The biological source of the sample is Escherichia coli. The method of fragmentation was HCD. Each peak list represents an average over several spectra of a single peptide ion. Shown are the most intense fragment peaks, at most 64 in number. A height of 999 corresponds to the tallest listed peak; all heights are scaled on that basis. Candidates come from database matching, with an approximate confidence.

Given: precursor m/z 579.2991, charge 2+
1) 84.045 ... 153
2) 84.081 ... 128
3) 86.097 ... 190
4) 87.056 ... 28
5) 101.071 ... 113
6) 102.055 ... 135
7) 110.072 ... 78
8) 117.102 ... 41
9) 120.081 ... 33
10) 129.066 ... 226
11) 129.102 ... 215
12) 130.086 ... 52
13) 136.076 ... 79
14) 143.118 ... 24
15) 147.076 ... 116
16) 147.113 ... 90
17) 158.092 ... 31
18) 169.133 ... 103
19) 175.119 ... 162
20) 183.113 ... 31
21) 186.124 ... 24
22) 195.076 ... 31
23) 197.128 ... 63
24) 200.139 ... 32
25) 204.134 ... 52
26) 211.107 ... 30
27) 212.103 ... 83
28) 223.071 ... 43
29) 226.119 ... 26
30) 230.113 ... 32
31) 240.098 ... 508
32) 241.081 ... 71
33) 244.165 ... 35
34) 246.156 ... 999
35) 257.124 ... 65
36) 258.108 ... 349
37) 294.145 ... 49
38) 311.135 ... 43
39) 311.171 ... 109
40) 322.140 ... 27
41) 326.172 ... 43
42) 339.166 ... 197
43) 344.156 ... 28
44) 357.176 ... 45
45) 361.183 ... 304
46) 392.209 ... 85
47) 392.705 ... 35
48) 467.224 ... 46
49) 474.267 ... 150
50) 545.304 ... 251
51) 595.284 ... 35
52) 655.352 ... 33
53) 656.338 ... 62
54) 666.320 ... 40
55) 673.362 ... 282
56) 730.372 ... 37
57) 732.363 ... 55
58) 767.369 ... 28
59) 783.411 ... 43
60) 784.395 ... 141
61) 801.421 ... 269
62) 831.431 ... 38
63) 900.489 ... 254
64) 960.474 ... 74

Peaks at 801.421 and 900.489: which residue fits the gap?
Observed difference: 99.068. Matching residue: valine (V). Residue mass: 99.068.

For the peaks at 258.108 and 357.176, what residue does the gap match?
The step is 99.068; valine (V) has residue mass 99.068 and matches it.

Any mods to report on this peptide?
Yes, report deamidation on N8.

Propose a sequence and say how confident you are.
EQVQQALN(deam)AR, almost certain, 99%

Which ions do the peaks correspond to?
84.045 → Imm-E-18
86.097 → Imm-L/I
101.071 → Imm-Q
102.055 → a1
158.092 → y1-17
175.119 → y1
230.113 → a2
240.098 → b2-18
241.081 → b2-17
246.156 → y2
257.124 → internal QQ
258.108 → b2
339.166 → b3-18
344.156 → y3-17
357.176 → b3
361.183 → y3
392.705 → y7-17^2
467.224 → b4-18
474.267 → y4
545.304 → y5
595.284 → b5-18
656.338 → y6-17
666.320 → b6-18
673.362 → y6
784.395 → y7-17
801.421 → y7
900.489 → y8

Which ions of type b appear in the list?
b2 and b3.

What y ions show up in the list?
y1, y2, y3, y4, y5, y6, y7 and y8.

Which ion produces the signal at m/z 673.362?
Identity of m/z 673.362: y6 - the last 6 residues (QALNAR), charge 1+.

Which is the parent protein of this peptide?
Phenylalanine--tRNA ligase alpha subunit (pheS, P08312), residues 65 to 74.